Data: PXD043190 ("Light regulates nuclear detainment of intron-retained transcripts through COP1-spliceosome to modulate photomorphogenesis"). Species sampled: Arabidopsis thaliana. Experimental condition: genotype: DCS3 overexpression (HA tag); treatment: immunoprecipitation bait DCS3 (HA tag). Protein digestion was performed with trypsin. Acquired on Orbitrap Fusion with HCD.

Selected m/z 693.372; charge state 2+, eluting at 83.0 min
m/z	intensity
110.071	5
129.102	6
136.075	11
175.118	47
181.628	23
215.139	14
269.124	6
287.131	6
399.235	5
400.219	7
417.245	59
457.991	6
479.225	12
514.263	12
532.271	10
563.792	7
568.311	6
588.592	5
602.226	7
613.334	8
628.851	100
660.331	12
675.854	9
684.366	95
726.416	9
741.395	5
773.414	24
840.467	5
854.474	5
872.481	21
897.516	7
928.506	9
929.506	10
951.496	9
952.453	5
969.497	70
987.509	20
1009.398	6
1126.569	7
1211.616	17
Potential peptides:
  ELRDVLQDLER | 0.99
Modified residues: none | Calculated monoisotopic mass: 1384.7310 Da | Cleavages seen: 8 of 10 | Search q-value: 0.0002 | Precursor neutral mass: 1384.729 Da
Peak identities: y1+ at 175.118; y3+ at 417.245; y4+ at 532.271; y5+ at 660.331; y6+ at 773.414; y7+ at 872.481; y8+ at 987.509; y10++ at 628.851; b3+ at 399.235; b4+ at 514.263; b5+ at 613.334; b6+ at 726.416; b7+ at 854.474; b8+ at 969.497; b10+ at 1211.616; y2-NH3+ at 287.131; y3-NH3+ at 400.219; y9-NH3++ at 563.792; b8-H2O+ at 951.496; a2+ at 215.139; parent-H2O++ at 684.366